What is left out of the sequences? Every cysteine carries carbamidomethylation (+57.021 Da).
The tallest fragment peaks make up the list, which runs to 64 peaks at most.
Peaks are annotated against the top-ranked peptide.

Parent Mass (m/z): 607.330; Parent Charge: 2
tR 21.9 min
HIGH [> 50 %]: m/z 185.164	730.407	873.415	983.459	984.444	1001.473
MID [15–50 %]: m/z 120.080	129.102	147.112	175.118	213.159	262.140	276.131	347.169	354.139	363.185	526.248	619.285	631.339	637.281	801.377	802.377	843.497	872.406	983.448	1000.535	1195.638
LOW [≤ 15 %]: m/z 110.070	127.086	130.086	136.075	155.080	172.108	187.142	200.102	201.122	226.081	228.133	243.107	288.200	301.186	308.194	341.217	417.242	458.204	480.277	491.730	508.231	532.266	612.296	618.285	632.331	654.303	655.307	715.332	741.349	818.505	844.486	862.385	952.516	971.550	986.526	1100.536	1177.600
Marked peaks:
175.12	y1+
288.20	y2+
417.24	y3+
532.27	y4+
631.34	y5+
730.41	y6+
843.50	y7+
971.55	y8+
243.11	b2+
226.08	b2-NH3+
354.14	b3-NH3+
Likeliest peptide: QNQIVVDEIR (99%)
Modifications: none; Elemental formula: C51H88N16O18; Monoisotopic mass: 1212.6463 Da; Share of listed intensity explained: 17%; Cleavages seen: 8 of 9; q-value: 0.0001; Measured neutral mass: 1212.645 Da; Order not fixed by the main ion series: Q1-N2
Further peaks fit a co-eluting peptide: LVQAFQYTDK [z=2] - y1+ 147.11, b2+ 213.16, y2+ 262.14, b3+ 341.22, y3+ 363.19, y4+ 526.25, y5+ 654.30, y6+ 801.38, y7+ 872.41

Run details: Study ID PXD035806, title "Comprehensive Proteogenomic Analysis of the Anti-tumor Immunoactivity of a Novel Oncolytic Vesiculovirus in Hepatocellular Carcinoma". Sample from Mus musculus. Recorded for this sample: extract: FFPE tissue, SDS lysis, FASP trypsin digestion. Digest: trypsin. The instrument was Orbitrap Exploris 480.